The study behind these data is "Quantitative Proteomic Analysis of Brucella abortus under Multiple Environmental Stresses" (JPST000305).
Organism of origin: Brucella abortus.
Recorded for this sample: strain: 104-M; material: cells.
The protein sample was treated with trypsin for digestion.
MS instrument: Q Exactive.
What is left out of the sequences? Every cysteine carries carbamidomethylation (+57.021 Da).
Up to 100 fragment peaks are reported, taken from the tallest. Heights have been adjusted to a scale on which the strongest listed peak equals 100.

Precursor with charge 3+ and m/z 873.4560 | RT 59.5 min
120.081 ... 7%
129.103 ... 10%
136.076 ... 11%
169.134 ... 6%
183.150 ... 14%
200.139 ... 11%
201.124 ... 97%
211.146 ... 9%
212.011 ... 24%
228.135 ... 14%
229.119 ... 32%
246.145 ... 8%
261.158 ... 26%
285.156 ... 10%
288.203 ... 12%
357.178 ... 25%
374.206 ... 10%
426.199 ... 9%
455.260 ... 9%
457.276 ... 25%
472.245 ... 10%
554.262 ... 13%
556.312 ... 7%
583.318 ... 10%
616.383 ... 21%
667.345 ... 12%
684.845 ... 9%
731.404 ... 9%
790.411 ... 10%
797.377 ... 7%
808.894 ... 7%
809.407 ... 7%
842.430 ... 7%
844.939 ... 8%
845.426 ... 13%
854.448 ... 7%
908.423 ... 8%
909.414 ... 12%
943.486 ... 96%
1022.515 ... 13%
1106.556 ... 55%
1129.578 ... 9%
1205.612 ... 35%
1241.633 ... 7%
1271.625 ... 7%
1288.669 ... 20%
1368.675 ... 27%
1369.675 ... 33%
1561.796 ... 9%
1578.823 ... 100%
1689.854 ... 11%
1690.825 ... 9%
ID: DLQTGGINIQPIYVYPDDKNNLK
Reliability: very likely, 90%
Modified residues: none | Chemical formula: C117H184N30O38 | Calculated monoisotopic mass: 2617.3388 Da | Precursor error: +2.8 ppm | Explained intensity: 73% | Organism: Brucella abortus | Order not fixed by the main ion series: D1-L2, T4-Q10, P11-I12, P16-D17, K19-K23
Ions assigned:
* 616.383 = y5
* 731.404 = y6 +D
* 943.486 = y8 +PD
* 472.245 = y8++
* 1106.556 = y9 +Y
* 1205.612 = y10 +V
* 1368.675 = y11 +Y
* 684.845 = y11++
* 1578.823 = y13 +PI
* 229.119 = b2 +DL
* 357.178 = b3 +Q
* 129.103 = y1-H2O
* 1561.796 = y13-NH3
* 1689.854 = y14-NH3
* 844.939 = y14-H2O++
* 845.426 = y14-NH3++
* 554.262 = b6-H2O
* 667.345 = b7-H2O
* 1022.515 = b10-H2O
* 201.124 = a2
* 183.150 = internal PI-CO
* 200.139 = internal IN-CO
* 211.146 = internal PI
* 228.135 = internal IN
* 285.156 = internal GIN
* 374.206 = internal PIY
* 136.076 = immonium Y
* 1369.675 = y11 isotope